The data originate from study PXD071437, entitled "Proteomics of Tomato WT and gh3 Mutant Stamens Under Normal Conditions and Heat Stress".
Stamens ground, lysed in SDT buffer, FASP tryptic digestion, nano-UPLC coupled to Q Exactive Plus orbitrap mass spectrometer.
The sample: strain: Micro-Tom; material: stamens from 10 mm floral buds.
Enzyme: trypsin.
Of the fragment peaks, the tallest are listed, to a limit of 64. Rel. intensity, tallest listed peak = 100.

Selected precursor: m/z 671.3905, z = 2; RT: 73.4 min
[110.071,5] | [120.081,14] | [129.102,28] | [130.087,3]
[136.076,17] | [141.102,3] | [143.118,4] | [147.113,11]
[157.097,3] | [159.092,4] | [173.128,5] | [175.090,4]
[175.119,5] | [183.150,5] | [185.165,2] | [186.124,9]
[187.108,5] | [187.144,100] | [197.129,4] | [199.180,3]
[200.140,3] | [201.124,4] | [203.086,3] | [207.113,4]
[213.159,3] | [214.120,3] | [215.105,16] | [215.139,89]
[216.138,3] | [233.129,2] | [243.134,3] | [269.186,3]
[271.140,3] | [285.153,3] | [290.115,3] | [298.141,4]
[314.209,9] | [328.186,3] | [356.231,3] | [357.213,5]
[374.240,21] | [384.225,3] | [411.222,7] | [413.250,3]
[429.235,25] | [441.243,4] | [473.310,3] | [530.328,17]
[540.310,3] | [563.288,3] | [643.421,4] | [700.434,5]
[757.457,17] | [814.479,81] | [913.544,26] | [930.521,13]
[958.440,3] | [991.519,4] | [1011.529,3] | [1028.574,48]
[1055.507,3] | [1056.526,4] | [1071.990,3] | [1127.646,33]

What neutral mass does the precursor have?
1340.766 Da, the result of (m/z minus 1.00728) times 2.

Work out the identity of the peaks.
y_1 +K at 147.113 | y_3 +NL at 374.240 | y_4 +V at 473.310 | y_5 +G at 530.328 | y_6 +L at 643.421 | y_7 +G at 700.434 | y_8 +G at 757.457 | y_9 +G at 814.479 | y_10 +V at 913.544 | y_11 +D at 1028.574 | y_12 +V at 1127.646 | b_2 +TL at 215.139 | b_3 +V at 314.209 | b_4 +D at 429.235 | y_1-H2O at 129.102 | y_1-NH3 at 130.087 | y_3-H2O at 356.231 | y_3-NH3 at 357.213 | b_2-H2O at 197.129 | b_4-H2O at 411.222 | a_2 at 187.144 | internal-VG at 157.097 | internal-LV-CO at 185.165 | internal-VN-CO at 186.124 | internal-LV at 213.159 | internal-VN at 214.120 | internal-GVN at 271.140 | internal-GGGL at 285.153 | internal-LVD at 328.186 | internal-LGVN at 384.225

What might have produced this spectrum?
{"TLVDVGGGLGVNLK": "99%"}